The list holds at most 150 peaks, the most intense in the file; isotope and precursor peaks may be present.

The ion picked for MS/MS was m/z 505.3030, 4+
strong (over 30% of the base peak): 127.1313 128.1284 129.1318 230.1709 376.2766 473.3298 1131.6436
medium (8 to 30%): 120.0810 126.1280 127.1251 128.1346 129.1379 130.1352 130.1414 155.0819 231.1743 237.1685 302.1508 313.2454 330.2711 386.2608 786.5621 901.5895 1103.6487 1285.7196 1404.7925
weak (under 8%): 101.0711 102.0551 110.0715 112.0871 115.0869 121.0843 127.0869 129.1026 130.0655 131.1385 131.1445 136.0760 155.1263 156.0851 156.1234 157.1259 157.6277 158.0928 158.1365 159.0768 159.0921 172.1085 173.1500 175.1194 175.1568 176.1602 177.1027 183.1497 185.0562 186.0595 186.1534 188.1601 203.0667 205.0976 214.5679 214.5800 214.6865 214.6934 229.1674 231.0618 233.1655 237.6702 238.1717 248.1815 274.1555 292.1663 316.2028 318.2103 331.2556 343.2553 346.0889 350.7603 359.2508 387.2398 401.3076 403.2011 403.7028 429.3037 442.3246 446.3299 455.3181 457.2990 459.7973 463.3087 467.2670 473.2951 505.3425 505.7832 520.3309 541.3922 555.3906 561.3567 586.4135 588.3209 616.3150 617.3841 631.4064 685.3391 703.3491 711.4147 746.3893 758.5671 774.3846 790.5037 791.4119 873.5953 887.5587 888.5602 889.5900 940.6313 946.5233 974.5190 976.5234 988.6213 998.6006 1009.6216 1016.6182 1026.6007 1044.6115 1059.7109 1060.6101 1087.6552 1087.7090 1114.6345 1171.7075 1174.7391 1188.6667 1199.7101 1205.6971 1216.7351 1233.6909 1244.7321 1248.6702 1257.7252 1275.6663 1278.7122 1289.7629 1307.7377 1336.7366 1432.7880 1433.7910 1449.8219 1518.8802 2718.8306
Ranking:
1. DDDK[TMT6plex]AK[TMT6plex]PGFLPK[TMT6plex]: 0.99
Modified residues: a TMT 6/10/11-plex tag on K4, a TMT 6/10/11-plex tag on K6 and a TMT 6/10/11-plex tag on K12; Calculated monoisotopic mass: 2017.1817 Da; Intensity explained: 79%; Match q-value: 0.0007; Protein: Protein PRRC2C (PRRC2C, Q9Y520); Protein's organism: Homo sapiens; Order not fixed by the main ion series: none
Identified fragments: y1 at 376.2766, y2 at 473.3298, y2^2 at 237.1685, y3 at 586.4135, y5 at 790.5037, y6 at 887.5587, b2 at 231.0618, b3 at 346.0889, b4 at 703.3491, b5 at 774.3846, b6 at 1131.6436, b8 at 1285.7196, b9 at 1432.7880, y1-17 at 359.2508, y2-18 at 455.3181, y5-17^2 at 387.2398, b4-18 at 685.3391, a2 at 203.0667, a5 at 746.3893, a6 at 1103.6487, a8 at 1257.7252, a9 at 1404.7925, internal PG-28 at 127.0869, internal PG at 155.0819, internal GF-28 at 177.1027, internal GF at 205.0976, internal PGF at 302.1508, internal K[TMT6plex]A-28 at 401.3076, internal K[TMT6plex]A at 429.3037, internal DK[TMT6plex] at 473.2951, internal DDK[TMT6plex] at 588.3209, internal K[TMT6plex]AK[TMT6plex] at 786.5621, internal DK[TMT6plex]AK[TMT6plex] at 901.5895, F immonium at 120.0810, tag ion at 230.1709, tag reporter at 126.1280, tag reporter at 127.1251, tag reporter at 127.1313, tag reporter at 128.1284, tag reporter at 128.1346, tag reporter at 129.1318, tag reporter at 129.1379, tag reporter at 130.1352, tag reporter at 130.1414, tag reporter at 131.1385, tag reporter at 131.1445, F immonium isotope at 121.0843, internal PG isotope at 156.0851, tag ion isotope at 231.1743, y2^2 isotope at 237.6702, y2^2 2nd isotope at 238.1717, b9 isotope at 1433.7910

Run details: Sample: Homo sapiens. Experimental condition: strain: iPSC line with NKX2-1 GFP and SFTPC tdTomato reporters; material: iPSC-derived alveolar epithelial type 2 cells; genotype: doxycycline-inducible KRAS G12D in AAVS1; extract: whole proteome; tmt mix: doxycycline vs vehicle. The protease used was trypsin. Measurements were performed with Q Exactive HF-X as the instrument. Fragments with a clear isotope pattern were recalculated as singly charged ions.